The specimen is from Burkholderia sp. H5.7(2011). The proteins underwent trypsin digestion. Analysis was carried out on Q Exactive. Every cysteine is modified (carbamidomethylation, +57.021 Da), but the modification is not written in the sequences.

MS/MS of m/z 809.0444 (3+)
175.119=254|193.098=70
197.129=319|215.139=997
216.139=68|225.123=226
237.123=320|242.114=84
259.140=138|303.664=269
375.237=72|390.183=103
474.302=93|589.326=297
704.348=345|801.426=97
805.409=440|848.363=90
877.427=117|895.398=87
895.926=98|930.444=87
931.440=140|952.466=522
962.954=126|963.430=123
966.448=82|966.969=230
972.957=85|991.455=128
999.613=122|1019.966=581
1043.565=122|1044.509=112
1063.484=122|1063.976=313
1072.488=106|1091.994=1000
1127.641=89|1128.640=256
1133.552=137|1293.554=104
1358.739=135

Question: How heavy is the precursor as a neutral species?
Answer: 2424.111 Da; that is (m/z − 1.00728) times 3.

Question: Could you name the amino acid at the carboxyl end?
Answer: R (arginine).

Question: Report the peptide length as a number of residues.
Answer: Peptide length = 23 residues.

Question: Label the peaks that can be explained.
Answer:
m/z 175.119: y1
m/z 375.237: y3
m/z 474.302: y4
m/z 589.326: y5
m/z 704.348: y6
m/z 805.409: y7
m/z 952.466: y8
m/z 877.427: y14²⁺
m/z 962.954: y17²⁺
m/z 991.455: y18²⁺
m/z 1019.966: y19²⁺
m/z 1063.484: y20²⁺
m/z 1091.994: y21²⁺
m/z 225.123: b2-H2O
m/z 1072.488: b12-H2O
m/z 1293.554: b14-NH3
m/z 215.139: a2

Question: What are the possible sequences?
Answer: EIGSGGGGGRFDYGYFTDDVLSR [secure]

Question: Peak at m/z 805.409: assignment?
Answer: m/z 805.409 is y7: the last 7 residues (TDDVLSR), charge 1+.